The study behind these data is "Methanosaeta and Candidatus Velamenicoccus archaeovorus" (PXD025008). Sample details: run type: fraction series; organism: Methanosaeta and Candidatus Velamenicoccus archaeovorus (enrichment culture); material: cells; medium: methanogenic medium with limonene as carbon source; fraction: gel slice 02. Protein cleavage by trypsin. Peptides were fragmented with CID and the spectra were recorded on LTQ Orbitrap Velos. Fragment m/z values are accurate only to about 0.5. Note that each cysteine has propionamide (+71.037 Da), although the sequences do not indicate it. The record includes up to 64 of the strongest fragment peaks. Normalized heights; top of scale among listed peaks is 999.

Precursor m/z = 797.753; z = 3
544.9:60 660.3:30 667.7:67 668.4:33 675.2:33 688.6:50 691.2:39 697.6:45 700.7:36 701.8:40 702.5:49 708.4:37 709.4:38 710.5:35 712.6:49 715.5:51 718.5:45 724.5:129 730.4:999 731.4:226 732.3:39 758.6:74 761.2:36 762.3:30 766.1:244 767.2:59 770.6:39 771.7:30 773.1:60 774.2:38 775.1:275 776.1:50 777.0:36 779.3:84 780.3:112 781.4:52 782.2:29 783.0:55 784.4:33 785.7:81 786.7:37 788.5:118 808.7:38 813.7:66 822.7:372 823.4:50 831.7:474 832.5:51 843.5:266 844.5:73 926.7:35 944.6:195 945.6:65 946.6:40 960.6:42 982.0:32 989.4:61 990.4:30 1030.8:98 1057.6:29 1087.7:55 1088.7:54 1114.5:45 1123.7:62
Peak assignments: 730.4: y7, 831.7: b15++, 822.7: b15-H2O++, 775.1: b14++, 843.5: y8, 766.1: b14-H2O++ or y14-NH3++, 944.6: y9 or b17++, 724.5: b13++, 1030.8: b19++, 1057.6: y10
Possible sequences:
1. KIMVTSALEVM[Oxidation]DLTLPETANAK (uncertain)
2. KIM[Oxidation]VTSALEVMDLTLPETANAK (outside chance)
Positional isomers that this scan does not fully resolve.
Neutral mass: 2390.237 Da